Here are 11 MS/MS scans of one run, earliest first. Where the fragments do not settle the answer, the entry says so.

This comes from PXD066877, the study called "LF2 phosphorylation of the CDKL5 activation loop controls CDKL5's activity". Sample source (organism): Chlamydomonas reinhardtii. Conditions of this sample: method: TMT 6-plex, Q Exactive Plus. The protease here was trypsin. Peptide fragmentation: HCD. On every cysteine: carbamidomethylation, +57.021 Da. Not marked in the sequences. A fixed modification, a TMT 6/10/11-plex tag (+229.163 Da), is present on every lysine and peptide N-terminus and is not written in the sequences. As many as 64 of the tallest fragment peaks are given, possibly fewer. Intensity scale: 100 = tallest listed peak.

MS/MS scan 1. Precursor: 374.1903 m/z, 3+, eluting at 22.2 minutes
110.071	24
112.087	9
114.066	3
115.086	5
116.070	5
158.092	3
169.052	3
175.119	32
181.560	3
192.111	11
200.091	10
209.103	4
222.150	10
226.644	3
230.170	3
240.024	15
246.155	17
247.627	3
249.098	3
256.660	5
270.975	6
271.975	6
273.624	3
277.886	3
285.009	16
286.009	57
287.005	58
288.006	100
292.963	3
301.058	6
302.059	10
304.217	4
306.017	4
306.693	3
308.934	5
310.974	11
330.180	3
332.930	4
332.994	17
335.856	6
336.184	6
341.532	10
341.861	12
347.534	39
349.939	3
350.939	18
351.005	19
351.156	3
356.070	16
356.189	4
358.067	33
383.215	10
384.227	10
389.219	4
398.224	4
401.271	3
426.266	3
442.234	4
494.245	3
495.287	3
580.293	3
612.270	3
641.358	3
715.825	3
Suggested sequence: GRS(ph)QHAR
Confidence: 75%
Peak assignments: y1 175.12, H immonium 110.07, y2 246.16, y3 2+ 192.11, y3 383.22, b2 2+ 222.15, prec-H3PO4 3+ 341.53, R-NH3 immonium 112.09, b3-H3PO4 2+ 256.66, b5-H3PO4 2+ 389.22, b2-NH3 426.27, y4-NH3 494.25, y4-NH3 2+ 247.63, cleaved tag 230.17, y5-H3PO4 580.29, y1-NH3 158.09

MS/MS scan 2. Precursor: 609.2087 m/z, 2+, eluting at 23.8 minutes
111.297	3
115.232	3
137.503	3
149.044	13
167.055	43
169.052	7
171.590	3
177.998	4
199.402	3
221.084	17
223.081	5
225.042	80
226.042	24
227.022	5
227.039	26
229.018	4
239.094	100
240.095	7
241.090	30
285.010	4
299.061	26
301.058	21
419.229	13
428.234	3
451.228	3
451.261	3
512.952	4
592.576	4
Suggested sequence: unknown

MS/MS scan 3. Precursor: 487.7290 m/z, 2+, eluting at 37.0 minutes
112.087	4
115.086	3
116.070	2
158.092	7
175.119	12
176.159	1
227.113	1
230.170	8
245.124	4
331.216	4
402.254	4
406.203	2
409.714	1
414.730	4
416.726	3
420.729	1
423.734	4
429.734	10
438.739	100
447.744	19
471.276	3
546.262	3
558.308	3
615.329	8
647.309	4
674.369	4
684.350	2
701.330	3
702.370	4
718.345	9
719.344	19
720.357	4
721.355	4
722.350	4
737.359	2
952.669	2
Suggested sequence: TAS(ph)SGSR
Confidence: 95%
Peak assignments: prec-H3PO4 2+ 438.74, y1 175.12, cleaved tag 230.17, b5-H3PO4 615.33, y1-NH3 158.09, b1 331.22, R-NH3 immonium 112.09, b6-H3PO4 702.37, b2 402.25, y2-NH3 245.12, b4-H3PO4 558.31, b3-H3PO4 471.28, y6-H3PO4 546.26, y4 406.20

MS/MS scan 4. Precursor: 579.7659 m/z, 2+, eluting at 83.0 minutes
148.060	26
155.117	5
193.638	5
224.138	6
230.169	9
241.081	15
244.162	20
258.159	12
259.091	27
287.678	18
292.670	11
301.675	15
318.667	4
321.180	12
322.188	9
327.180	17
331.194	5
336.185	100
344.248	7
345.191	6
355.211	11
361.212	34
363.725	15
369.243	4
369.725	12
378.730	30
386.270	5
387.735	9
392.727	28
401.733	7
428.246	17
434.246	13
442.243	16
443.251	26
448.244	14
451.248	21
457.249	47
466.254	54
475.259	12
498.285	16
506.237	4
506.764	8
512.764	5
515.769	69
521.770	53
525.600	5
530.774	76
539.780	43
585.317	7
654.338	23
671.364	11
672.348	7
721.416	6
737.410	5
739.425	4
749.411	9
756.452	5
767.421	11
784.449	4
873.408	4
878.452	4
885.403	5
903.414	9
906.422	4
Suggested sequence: RESS(ph)LEE
Confidence: 75%
Peak assignments: b4-H3PO4 2+ 336.19, prec-H3PO4 2+ 530.77, b6-H3PO4 2+ 457.25, b5-H3PO4 2+ 392.73, y2-H2O 259.09, y1 148.06, b2-NH3 498.29, b4-H3PO4 671.36, cleaved tag 230.17, b3-NH3 585.32, b1 386.27, b5-H3PO4 784.45, b6 2+ 506.24

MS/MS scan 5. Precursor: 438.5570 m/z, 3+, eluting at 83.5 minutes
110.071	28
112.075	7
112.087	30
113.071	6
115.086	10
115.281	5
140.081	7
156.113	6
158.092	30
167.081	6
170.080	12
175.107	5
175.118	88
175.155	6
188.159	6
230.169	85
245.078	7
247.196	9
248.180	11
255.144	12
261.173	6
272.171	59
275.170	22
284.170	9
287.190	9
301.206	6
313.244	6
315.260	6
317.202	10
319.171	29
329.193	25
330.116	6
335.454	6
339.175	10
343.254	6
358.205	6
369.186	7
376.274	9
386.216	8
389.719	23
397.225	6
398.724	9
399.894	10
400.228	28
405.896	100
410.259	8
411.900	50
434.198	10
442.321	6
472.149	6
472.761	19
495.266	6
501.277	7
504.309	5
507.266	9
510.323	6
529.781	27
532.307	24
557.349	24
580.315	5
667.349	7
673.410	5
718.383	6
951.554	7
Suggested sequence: YRPS(ph)TAGPR
Confidence: 95%
Peak assignments: prec-H3PO4 3+ 405.90, y1 175.12, cleaved tag 230.17, y2 272.17, R-NH3 immonium 112.09, y1-NH3 158.09, y4 400.23, y3 329.19, b2-NH3 532.31, b2 2+ 275.17, b7-H3PO4 2+ 472.76, y2-NH3 255.14, y5 501.28, y7-H3PO4 667.35, b4-H3PO4 2+ 358.21

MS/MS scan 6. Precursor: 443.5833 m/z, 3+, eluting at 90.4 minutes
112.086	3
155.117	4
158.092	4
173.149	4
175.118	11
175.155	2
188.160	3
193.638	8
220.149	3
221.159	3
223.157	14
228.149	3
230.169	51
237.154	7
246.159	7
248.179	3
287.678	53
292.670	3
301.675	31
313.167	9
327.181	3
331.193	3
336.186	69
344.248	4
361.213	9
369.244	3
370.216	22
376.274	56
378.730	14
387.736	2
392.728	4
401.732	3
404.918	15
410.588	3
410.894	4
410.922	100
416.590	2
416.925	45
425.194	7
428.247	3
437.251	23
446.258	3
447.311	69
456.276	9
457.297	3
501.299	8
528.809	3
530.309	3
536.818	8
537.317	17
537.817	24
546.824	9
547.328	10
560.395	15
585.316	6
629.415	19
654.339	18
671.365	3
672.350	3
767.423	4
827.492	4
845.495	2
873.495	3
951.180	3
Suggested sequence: RSES(ph)LAK
Confidence: 95%
Peak assignments: prec-H3PO4 3+ 410.92, b4-H3PO4 2+ 336.19, y2 447.31, y1 376.27, cleaved tag 230.17, b3 2+ 301.68, y4-H3PO4 629.42, y3 560.40, b2-NH3 456.28, b1 2+ 193.64, b2 2+ 237.15, b3-NH3 585.32, b5-H3PO4 2+ 392.73, R-NH3 immonium 112.09, b2-H2O 2+ 228.15, b4-H3PO4 671.37, b3-H2O 2+ 292.67, b6-H3PO4 2+ 428.25, y6-H3PO4 845.50

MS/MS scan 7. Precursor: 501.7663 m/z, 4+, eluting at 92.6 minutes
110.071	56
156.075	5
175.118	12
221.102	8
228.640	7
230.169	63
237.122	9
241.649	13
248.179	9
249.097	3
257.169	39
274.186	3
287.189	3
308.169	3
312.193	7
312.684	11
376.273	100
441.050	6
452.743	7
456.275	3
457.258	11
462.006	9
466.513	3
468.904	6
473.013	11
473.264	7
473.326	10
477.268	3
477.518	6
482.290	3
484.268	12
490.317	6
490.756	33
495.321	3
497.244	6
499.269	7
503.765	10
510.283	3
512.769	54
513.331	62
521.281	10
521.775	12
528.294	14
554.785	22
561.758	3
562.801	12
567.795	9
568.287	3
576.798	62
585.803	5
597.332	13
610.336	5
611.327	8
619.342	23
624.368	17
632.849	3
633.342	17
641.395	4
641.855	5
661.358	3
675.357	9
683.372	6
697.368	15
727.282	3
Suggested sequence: GTS(ph)APARGDQLQHK
Confidence: 50%
Other possibilities: GT(ph)SAPARGDQLQHK (confidence 50%)
Peak assignments (top candidate): y1 376.27, cleaved tag 230.17, b10-H3PO4 2+ 576.80, y2 513.33, H immonium 110.07, b9-H3PO4 2+ 512.77, y2 2+ 257.17, b11-H3PO4 2+ 633.34, y3-NH3 624.37, b12-H3PO4 2+ 697.37, b4-H3PO4 528.29, y8-NH3 2+ 597.33, b3-H3PO4 457.26, y3-NH3 2+ 312.68, int. PARGD 497.24, prec-H3PO4 4+ M+1 477.52, y3 641.40, b1 287.19, y9-NH3 2+ 632.85, prec-H3PO4 4+ 477.27, b9 2+ 561.76, y2-H2O 495.32

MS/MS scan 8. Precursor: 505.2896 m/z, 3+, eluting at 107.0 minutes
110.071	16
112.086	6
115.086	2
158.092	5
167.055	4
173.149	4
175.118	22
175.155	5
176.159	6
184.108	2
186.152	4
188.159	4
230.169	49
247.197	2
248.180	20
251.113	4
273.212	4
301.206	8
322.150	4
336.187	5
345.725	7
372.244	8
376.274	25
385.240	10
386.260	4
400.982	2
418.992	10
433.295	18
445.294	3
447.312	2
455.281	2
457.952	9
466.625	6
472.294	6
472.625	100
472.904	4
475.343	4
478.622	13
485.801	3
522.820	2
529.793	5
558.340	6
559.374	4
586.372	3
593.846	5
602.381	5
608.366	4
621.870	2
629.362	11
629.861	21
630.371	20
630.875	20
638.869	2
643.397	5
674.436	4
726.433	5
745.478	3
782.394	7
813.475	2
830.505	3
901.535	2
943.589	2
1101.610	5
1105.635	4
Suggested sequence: none found

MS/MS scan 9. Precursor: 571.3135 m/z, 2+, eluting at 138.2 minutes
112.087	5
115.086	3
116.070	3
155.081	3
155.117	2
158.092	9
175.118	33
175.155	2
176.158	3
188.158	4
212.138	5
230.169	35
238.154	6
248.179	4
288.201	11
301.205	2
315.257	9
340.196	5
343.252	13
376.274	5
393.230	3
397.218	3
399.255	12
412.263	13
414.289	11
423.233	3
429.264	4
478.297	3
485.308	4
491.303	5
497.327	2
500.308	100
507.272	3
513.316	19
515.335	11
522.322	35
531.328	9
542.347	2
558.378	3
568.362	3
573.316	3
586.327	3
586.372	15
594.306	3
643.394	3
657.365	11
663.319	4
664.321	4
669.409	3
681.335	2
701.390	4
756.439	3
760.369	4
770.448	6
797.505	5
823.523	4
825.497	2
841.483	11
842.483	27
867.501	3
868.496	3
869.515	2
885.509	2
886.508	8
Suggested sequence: LATATS(ph)LR
Confidence: 65%
Other possibilities: LATAT(ph)SLR (confidence 25%)
Peak assignments (top candidate): cleaved tag 230.17, prec-H3PO4 2+ 522.32, y1 175.12, b4 586.37, b1 343.25, b3 515.34, b2 414.29, y2 288.20, y1-NH3 158.09, a1 315.26, R-NH3 immonium 112.09, y7-H3PO4 701.39, b6-H3PO4 756.44, b4-H2O 568.36, a4 558.38, b5-H2O 669.41, b3-H2O 497.33

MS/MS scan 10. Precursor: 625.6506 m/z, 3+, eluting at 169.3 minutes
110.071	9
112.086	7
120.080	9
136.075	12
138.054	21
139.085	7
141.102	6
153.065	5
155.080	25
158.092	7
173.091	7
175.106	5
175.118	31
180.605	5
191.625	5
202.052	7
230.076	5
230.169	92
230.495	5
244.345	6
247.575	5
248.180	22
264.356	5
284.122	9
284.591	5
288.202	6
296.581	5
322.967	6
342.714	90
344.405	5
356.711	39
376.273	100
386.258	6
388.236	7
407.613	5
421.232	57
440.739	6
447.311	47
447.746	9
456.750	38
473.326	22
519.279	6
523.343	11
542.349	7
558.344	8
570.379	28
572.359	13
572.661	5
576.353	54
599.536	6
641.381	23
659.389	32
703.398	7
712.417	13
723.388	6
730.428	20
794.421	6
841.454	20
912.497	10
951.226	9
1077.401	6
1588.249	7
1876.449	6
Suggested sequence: ASALS(ph)AEAAAM(ox)EAK
Confidence: 99%
Peak assignments: y1 376.27, cleaved tag 230.17, y3 576.35, y2 447.31, y4-CH4SO 659.39, b5-H3PO4 641.38, y5-CH4SO 730.43, b7-H3PO4 841.45, b4 572.36, b6-H3PO4 712.42, b8-H3PO4 912.50, y3-H2O 558.34, b2 388.24, y4 723.39, y5 794.42

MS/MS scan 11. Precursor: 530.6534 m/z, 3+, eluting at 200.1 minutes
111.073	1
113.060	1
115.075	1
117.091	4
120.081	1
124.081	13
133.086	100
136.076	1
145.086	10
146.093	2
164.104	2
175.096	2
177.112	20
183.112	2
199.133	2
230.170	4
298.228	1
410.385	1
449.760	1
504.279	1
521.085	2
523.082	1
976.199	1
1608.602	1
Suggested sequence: not identified